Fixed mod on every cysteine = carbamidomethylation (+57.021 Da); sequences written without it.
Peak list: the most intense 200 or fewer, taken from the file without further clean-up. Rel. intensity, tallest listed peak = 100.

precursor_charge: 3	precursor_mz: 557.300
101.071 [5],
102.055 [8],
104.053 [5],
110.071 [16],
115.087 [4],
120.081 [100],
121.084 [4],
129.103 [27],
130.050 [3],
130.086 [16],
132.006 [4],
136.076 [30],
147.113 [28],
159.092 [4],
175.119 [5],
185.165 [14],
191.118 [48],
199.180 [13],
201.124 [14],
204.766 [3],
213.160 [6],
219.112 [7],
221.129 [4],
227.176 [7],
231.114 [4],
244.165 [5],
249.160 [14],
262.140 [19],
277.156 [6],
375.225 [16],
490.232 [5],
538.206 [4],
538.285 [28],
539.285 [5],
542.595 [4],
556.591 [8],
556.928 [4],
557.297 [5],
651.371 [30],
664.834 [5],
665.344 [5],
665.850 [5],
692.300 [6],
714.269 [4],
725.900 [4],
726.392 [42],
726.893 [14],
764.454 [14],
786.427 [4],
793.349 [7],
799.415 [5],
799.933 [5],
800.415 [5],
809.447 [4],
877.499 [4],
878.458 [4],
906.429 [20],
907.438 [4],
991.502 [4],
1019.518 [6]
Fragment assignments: 147.113 -> y1 +K; 262.140 -> y2 +D; 375.225 -> y3 +L; 538.285 -> y4 +Y; 651.371 -> y5 +I; 764.454 -> y6 +I; 726.392 -> y12++; 799.933 -> y13++ +F; 219.112 -> b2 +AF; 692.300 -> b6; 793.349 -> b7 +T; 906.429 -> b8 +L; 1019.518 -> b9 +I; 129.103 -> y1-H2O; 130.086 -> y1-NH3; 191.118 -> a2; 557.297 -> p+++; 199.180 -> int. LI-CO; 227.176 -> int. LI; 249.160 -> int. IY-CO; 277.156 -> int. IY; 120.081 -> immonium F; 136.076 -> immonium Y; 121.084 -> immonium F M+1; 539.285 -> y4 M+1; 726.893 -> y12++ M+1; 907.438 -> b8 M+1
Putative peptide: AFSDRN[+0.9840]TLIIYLDK
Reliability: 0.99
Molecular formula: C76H120N18O24
Monoisotopic mass: 1668.8723 Da
Share of listed intensity explained: 74%
Backbone bonds with an ion: 10 of 13
Protein match: Complement C3 (C3, P01024)
Position in protein: 1437-1450
Species: Homo sapiens
Residues the ladder does not order: S3-N6

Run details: Source organism: Homo sapiens. Peptides were produced with trypsin as the protease. The technique used to fragment the peptides was HCD.